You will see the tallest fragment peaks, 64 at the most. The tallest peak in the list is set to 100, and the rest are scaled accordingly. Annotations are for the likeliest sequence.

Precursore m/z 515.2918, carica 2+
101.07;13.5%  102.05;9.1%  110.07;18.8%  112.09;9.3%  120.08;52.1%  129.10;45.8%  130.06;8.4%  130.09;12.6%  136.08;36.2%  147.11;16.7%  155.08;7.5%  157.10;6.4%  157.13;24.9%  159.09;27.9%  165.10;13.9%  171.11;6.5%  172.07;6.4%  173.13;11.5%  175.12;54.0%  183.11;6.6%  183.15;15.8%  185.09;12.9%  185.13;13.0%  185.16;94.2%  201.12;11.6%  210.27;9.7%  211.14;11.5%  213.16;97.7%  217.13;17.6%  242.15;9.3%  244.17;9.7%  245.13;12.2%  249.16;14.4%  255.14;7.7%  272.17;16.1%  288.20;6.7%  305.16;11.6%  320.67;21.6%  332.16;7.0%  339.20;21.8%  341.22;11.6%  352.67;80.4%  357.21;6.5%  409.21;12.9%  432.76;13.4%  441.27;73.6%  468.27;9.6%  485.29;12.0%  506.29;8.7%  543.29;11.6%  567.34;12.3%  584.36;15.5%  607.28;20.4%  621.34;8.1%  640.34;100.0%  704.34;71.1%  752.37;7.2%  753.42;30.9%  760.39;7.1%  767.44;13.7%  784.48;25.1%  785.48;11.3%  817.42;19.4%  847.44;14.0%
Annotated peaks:
640.34	y6-CH4SO
213.16	b2
185.16	a2
352.67	y6^2+
704.34	y6
175.12	y1
753.42	y7-CH4SO
320.67	y6-CH4SO^2+
607.28	y5
817.42	y7
409.21	y7^2+
543.29	y5-CH4SO
112.09	Imm-R-NH3
102.05	Imm-E
Ranking: {"LVLPGM(ox)VER": "98%"}
Mods: oxidation on M6
Monoisotopic mass: 1028.5689 Da
Error: +0.2 ppm
Share of listed intensity explained: 45%
Cleavages seen: 4 of 8
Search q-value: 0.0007
Precursor neutral mass: 1028.569 Da
Residues whose order the peaks leave open: L1-V2, G5-E8

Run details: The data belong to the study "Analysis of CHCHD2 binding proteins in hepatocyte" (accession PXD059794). Species of origin: Mus musculus. Sample details: material: primary hepatocytes; genotype: overexpression of human CHCHD2 (adenovirus); extract: co-immunoprecipitation eluate. Proteolytic enzyme: trypsin. Mass spectrometer: Q Exactive HF.